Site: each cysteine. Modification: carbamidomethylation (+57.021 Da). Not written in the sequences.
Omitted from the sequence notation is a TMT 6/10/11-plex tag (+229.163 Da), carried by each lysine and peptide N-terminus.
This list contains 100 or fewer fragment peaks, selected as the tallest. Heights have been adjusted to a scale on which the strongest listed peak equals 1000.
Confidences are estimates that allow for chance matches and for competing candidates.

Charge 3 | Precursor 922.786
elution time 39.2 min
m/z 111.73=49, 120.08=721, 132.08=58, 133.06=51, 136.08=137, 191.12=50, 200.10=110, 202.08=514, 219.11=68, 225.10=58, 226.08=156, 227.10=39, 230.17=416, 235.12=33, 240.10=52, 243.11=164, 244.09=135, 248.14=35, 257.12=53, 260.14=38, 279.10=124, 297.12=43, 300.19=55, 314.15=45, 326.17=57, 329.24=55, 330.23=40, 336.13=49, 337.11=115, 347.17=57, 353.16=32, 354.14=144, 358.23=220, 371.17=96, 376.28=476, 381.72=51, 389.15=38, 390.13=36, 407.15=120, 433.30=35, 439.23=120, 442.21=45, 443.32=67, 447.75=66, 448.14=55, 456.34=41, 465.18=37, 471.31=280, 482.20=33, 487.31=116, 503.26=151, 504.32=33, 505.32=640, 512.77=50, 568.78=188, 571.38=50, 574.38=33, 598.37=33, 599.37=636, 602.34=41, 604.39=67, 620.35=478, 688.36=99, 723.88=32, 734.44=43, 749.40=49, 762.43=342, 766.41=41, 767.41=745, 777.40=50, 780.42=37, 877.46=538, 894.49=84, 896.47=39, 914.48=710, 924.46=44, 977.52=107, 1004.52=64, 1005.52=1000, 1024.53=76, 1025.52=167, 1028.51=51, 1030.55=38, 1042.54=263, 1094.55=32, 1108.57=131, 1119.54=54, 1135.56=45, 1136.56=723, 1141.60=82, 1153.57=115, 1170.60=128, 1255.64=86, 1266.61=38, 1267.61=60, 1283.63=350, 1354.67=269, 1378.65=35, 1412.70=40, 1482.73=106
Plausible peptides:
- QIQYDQMFAQNQQFFDEK - 0.90
Theoretical neutral mass: 2765.3525 Da; Matched intensity: 77%; Bonds covered: 17 of 17; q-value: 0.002; Measured neutral mass: 2765.336 Da; Specificity: one end was not made by the enzyme; Order not fixed by the main ion series: none
Peaks accounted for:
mz,ion
1005.52,b6
767.41,y4
1136.56,b7
120.08,imm F
914.48,y5
505.32,y2
599.37,b3
877.46,b5
620.35,y3
376.28,y1
230.17,whole tag
1283.63,b8
762.43,b4
471.31,b2
1354.67,b9
1042.54,y6
358.23,b1
1025.52,y6-NH3
243.11,QN internal
136.08,imm Y
244.09,DQ internal
1108.57,a7
1170.60,y7
279.10,YD internal
407.15,QYD internal
487.31,y2-H2O
1153.57,y7-NH3
200.10,AQ internal
977.52,a6
1482.73,b10
371.17,QNQ internal
1255.64,a8
1024.53,y6-H2O
219.11,FA internal
443.32,a2
1267.61,y8-NH3
347.17,FAQ internal
1119.54,b7-NH3
257.12,QQ internal
571.38,a3
512.77,y6-H2O²⁺
191.12,FA-CO internal
749.40,y4-H2O
442.21,AQNQ internal
314.15,AQN internal
734.44,a4
602.34,y3-H2O
330.23,a1
1412.70,y9
896.47,y5-H2O
1266.61,b8-NH3

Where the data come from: The sample is from Chryseobacterium sp. P567. Sample conditions: strain: WX1; material: cells; time: 24 h; medium: doxycycline degradation medium. The sample was digested using trypsin. Acquisition details: instrument Orbitrap Exploris 480, fragmentation HCD.